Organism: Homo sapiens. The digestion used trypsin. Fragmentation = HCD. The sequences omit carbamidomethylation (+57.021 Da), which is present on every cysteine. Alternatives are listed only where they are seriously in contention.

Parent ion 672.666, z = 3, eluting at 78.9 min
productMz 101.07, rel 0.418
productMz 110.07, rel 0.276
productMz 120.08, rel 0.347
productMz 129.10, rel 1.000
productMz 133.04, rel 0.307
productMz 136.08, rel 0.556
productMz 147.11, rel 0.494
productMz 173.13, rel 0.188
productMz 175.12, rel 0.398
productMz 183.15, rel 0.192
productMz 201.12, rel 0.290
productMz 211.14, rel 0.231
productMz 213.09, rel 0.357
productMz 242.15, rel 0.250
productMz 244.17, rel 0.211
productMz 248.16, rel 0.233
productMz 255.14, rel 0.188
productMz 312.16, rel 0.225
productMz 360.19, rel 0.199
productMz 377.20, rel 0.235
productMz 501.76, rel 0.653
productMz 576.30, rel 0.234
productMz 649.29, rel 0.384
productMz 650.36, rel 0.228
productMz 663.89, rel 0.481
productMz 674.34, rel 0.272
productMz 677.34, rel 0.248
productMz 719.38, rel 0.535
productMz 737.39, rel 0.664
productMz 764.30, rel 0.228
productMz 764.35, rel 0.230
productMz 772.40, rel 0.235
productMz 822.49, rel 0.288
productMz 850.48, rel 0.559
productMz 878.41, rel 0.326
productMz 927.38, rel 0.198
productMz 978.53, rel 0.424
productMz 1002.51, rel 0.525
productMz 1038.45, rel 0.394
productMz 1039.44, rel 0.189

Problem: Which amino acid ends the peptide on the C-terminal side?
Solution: It is lysine (K).

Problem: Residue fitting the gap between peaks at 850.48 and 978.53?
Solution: The observed gap, 128.05, agrees with the residue mass of glutamine (Q), 128.06.

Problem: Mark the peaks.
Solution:
147.11  y1
377.20  y3
576.30  y5
677.34  y6
878.41  y8
1038.45  y9
650.36  b6
737.39  b7
850.48  b8
978.53  b9
129.10  y1-H2O
719.38  b7-H2O
360.19  b7-H2O++
822.49  a8
101.07  immonium Q
133.04  immonium C(cam)

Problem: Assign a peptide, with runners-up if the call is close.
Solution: (pyro)-QRPLTASLQCNSTAQTEK
Certainty: confident
Close rivals: n/a

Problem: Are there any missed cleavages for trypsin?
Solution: Missed sites: 0.

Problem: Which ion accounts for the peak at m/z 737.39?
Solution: Peak at m/z 737.39, assigned b7: the first 7 residues (QRPLTAS), charge 1+.

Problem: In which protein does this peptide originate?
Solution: CGG triplet repeat-binding protein 1 (CGGBP1, Q9UFW8), residues 83 to 100.